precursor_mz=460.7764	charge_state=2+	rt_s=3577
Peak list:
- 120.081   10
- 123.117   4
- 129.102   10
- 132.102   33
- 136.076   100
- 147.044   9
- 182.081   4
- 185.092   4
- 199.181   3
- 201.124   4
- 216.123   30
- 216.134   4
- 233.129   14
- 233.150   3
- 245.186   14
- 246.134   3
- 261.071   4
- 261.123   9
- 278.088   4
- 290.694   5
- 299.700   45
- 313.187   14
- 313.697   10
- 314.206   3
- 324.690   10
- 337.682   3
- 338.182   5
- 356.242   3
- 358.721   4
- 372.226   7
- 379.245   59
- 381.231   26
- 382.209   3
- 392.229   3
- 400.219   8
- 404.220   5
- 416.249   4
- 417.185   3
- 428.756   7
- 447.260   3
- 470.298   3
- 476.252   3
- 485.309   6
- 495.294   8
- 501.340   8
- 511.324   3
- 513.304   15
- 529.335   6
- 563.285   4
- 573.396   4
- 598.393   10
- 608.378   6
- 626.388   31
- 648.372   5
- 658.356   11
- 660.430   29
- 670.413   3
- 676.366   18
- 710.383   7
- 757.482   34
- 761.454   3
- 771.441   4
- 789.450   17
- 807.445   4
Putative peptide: YPSKSILL
Probability: 60%
Could also be: YPSKSIIL [35%]
Precursor neutral mass: 919.538 Da
What each peak is for the first candidate: 132.102 (y1); 136.076 (imm(Y)); 185.092 (internal PS); 201.124 (internal SI); 216.134 (internal SK); 233.129 (a2); 245.186 (y2); 261.123 (b2); 313.187 (internal PSK); 314.206 (internal SIL); 379.245 (y7^2); 400.219 (internal PSKS); 416.249 (internal SKSI); 476.252 (b4); 513.304 (internal PSKSI); 563.285 (b5); 573.396 (y5); 626.388 (internal PSKSIL); 648.372 (a6); 658.356 (b6-H2O); 660.430 (y6); 676.366 (b6); 757.482 (y7); 761.454 (a7); 771.441 (b7-H2O); 789.450 (b7)

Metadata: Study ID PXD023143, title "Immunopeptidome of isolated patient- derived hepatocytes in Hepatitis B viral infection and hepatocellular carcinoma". Organism of origin: Homo sapiens. Conditions of this sample: extract: HLA-I bound peptides (immunoprecipitation). Keep in mind that nobody digested this sample with a protease before measuring it. Spectra were acquired by HCD fragmentation; the instrument was Orbitrap Fusion Lumos.